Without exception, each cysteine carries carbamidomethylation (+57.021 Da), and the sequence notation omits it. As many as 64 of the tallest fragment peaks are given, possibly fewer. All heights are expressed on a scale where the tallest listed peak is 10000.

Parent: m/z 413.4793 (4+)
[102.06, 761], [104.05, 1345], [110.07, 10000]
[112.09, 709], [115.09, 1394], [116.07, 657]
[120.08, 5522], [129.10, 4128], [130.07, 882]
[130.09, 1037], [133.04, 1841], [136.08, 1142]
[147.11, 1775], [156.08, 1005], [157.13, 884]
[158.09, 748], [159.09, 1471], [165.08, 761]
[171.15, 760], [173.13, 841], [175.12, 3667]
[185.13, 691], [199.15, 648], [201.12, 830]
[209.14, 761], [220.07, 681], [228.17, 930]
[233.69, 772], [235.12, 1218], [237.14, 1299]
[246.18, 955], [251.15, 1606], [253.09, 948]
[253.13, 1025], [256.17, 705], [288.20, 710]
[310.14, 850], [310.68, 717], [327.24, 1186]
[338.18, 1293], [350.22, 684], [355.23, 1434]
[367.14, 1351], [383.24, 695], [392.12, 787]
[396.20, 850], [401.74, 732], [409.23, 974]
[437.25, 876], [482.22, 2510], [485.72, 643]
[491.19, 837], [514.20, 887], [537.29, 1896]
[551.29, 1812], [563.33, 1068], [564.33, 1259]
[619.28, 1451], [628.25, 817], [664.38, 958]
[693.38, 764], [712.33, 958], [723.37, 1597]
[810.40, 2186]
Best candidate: VKVVLAACSWQRPH 99%
Molecular formula: C74H119N23O18S; Matched intensity: 33%; Cleavages seen: 9 of 13; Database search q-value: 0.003; Source protein: Elongation factor 3 (NCU07922, Q7S9Z6); Residues: 915-928; Protein's organism: Neurospora crassa; Observed mass: 1649.888 Da; Termini: one end was not made by the enzyme
Marked peaks: 110.07 = H immonium | 112.09 = R-NH3 immonium | 133.04 = C(cam) immonium | 156.08 = y1 | 159.09 = W immonium | 228.17 = b2 | 235.12 = y2-H2O | 253.13 = y2 | 256.17 = int. LAA | 327.24 = b3 | 355.23 = int. VLAA | 409.23 = y3 | 485.72 = y7^2 | 537.29 = y4 | 723.37 = y5 | 810.40 = y6

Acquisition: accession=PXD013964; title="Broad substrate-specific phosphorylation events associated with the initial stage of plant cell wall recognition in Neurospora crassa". The sample derives from Neurospora crassa. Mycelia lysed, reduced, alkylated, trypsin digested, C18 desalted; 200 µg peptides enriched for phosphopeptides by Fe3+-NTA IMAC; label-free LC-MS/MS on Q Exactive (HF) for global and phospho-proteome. Conditions of this sample: strain: FGSC 2489; genotype: wild type; medium: Vogel's salts, pre-grown on 2% sucrose; treatment: D-galacturonic acid + L-rhamnose; dose: 1 mM each; time: 2 minute. The proteins had been digested by trypsin.